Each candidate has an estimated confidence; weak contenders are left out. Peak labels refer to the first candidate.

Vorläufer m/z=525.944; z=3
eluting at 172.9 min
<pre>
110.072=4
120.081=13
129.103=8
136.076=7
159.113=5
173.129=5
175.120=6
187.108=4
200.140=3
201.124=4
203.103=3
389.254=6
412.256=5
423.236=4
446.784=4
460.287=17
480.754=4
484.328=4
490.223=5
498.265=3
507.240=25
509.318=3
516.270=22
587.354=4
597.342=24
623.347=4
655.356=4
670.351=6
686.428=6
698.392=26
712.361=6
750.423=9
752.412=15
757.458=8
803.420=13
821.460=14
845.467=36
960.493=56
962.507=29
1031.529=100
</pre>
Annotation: 175.120 (y1) | 389.254 (y3) | 460.287 (y4) | 597.342 (y5) | 698.392 (y6) | 845.467 (y7) | 423.236 (y7(2+)) | 960.493 (y8) | 480.754 (y8(2+)) | 1031.529 (y9) | 516.270 (y9(2+)) | 159.113 (int(SV-CO)) | 173.129 (int(SL-CO)) | 187.108 (int(SV)) | 201.124 (int(SL)) | 110.072 (imm. H) | 120.081 (imm. F)
Assignment: GTSLSVADFTHALTR [0.99]
Modifications: none
Calculated monoisotopic mass: 1574.8053 Da
Share of listed intensity explained: 64%
Species: Toxoplasma gondii
Measured neutral mass: 1574.810 Da
Order not fixed by the main ion series: G1-V6, L13-T14

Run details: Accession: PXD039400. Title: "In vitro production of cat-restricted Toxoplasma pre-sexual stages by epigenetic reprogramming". The study covers Homo sapiens and Toxoplasma gondii RH. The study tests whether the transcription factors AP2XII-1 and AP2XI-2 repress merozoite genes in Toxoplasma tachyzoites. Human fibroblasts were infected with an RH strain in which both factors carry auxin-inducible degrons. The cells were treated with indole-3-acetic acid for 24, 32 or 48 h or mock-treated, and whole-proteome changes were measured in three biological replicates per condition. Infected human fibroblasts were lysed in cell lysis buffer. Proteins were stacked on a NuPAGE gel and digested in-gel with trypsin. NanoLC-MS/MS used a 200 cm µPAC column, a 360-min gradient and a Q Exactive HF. Sample conditions: strain: RH AP2XII-1 mAID / AP2XI-2 mAID; material: infected human foreskin fibroblast cells; genotype: AP2XII-1 and AP2XI-2 conditional double knockdown (auxin-inducible degron); treatment: indole-3-acetic acid (AP2 depletion); time: 48 h; medium: DMEM with 10% fetal bovine serum. Digested with trypsin. Acquisition was done on Q Exactive HF.